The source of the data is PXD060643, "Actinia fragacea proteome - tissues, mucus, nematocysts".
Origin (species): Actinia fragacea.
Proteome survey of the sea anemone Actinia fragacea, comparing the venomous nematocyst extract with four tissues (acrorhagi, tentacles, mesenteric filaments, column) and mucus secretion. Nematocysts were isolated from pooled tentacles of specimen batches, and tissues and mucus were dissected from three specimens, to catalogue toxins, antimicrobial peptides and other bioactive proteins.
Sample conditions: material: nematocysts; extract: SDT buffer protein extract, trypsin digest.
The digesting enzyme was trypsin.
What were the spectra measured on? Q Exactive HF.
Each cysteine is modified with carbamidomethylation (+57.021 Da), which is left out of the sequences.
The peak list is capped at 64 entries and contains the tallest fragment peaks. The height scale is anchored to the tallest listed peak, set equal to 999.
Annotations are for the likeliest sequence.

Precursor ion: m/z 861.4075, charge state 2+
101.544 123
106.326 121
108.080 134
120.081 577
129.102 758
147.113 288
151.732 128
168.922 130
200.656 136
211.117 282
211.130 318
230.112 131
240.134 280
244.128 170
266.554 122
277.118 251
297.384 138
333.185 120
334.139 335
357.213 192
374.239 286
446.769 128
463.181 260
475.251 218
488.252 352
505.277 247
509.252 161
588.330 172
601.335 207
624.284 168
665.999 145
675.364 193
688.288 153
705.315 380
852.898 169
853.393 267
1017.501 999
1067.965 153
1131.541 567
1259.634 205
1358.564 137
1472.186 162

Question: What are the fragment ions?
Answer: imm(F) 120.081; y1-H2O 129.102; y1 147.113; internal FE 277.118; b3 334.139; b4 463.181; y4 475.251; y9 2+ 509.252; y5 588.330; b11 2+ 624.284; y6 675.364; b6-NH3 688.288; b6 705.315; precursor-NH3 2+ 852.898; precursor-NH3 2+ isotope 853.393; y9 1017.501; y10 1131.541; y11 1259.634

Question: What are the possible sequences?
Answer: DAFEKNPNMSLEQAK
Match probability: 90%
Lower-ranked matches: n/a

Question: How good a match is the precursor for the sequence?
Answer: The m/z should be 861.4118 in theory, so the error is -5.0 ppm.